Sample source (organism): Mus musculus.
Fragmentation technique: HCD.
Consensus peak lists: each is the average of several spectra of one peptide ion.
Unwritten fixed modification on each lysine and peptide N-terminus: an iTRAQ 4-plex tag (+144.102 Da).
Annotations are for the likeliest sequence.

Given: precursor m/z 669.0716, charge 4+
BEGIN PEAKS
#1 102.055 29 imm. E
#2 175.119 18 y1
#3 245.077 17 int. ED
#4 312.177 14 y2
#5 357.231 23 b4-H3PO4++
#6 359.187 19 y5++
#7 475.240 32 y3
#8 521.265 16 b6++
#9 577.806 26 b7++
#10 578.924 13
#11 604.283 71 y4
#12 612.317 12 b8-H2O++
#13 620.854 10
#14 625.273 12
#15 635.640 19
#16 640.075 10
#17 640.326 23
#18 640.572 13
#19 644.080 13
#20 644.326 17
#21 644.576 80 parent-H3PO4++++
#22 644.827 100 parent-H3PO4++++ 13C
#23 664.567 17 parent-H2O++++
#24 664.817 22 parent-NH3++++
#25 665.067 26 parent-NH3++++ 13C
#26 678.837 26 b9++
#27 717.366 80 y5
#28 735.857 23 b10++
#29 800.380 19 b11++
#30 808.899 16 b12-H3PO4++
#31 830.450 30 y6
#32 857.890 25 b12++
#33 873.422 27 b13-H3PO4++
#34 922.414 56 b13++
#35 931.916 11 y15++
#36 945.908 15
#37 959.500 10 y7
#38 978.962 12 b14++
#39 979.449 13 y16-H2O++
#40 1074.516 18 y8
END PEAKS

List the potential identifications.
KNS(+79.97)ITEISDNEDELLEYHR [0.95]